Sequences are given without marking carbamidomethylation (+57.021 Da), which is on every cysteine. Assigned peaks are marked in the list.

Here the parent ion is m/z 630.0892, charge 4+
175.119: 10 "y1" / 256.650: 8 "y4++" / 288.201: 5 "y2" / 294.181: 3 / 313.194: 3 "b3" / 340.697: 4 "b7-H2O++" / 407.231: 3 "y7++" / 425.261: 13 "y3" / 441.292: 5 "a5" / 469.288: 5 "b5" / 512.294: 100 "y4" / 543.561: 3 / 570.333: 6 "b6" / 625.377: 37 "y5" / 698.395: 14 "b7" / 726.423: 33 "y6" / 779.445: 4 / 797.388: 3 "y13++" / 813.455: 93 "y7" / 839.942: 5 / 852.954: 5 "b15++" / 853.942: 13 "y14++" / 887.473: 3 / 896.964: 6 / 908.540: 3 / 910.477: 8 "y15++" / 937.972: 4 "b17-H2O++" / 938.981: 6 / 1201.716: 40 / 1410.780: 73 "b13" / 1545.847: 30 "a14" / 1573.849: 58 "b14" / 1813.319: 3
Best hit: GRVGVTQLLDRTNYMSTISHLR (0.99)
Formula: C107H181N35O33S
Calculated mass: 2516.3282 Da
Cleavages seen: 15 of 21
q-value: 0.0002

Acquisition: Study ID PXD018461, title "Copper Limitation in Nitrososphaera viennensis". Source species: Nitrososphaera viennensis EN76. Conditions of this sample: strain: EN76; material: cells; treatment: copper limitation (TETA chelator); time: 13 days; extract: TRIzol protein extract. The protease used was trypsin. The experiment used Q Exactive Plus as its mass spectrometer. Note that fragments of known charge are reported as if singly charged.